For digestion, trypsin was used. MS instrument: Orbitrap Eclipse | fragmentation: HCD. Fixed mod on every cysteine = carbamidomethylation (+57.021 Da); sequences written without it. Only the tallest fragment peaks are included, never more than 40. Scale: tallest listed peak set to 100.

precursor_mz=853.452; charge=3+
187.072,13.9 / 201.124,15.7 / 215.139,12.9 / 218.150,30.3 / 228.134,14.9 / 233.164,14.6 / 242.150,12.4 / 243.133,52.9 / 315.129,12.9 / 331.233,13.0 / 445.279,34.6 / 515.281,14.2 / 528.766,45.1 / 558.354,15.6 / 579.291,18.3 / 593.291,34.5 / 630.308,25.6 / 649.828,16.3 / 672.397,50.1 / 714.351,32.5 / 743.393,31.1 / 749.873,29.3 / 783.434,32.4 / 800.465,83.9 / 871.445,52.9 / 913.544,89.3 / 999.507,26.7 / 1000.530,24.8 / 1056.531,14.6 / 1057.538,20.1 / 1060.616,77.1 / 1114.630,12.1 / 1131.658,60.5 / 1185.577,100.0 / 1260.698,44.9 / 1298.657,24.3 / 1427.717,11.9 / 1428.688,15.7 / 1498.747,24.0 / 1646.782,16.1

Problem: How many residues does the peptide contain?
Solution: 23 amino acid residues.

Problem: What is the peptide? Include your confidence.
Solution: KGTIDDLQQGELEAFIQNLNLAK (prob. 99%)

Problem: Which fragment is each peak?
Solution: {"187.072": "int GE", "201.124": "y2-NH3", "215.139": "int TI", "218.150": "y2", "228.134": "int NL", "242.150": "int LQ", "243.133": "int EL", "315.129": "int QGE", "331.233": "y3", "445.279": "y4", "515.281": "b5", "528.766": "b10++", "558.354": "y5", "593.291": "b11++", "630.308": "b6", "649.828": "b12++", "672.397": "y6", "714.351": "b13++", "743.393": "b7", "749.873": "b14++", "783.434": "y7-NH3", "800.465": "y7", "871.445": "b8", "913.544": "y8", "999.507": "b9", "1056.531": "b10", "1057.538": "b19++", "1060.616": "y9", "1114.630": "y10-NH3", "1131.658": "y10", "1185.577": "b11", "1260.698": "y11", "1298.657": "b12", "1427.717": "b13", "1498.747": "b14"}

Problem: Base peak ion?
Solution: At m/z 1185.577 the ion is b11, which denotes the first 11 residues (KGTIDDLQQGE), charge 1+.

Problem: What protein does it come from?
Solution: CCAAT/enhancer-binding protein zeta (Cebpz, G3HX93), residues 73 to 95.

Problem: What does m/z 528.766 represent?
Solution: It is b10++ at m/z 528.766: the first 10 residues (KGTIDDLQQG), charge 2+.

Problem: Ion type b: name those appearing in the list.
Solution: b5, b6, b7, b8, b9, b10, b11, b12, b13, b14 and b19.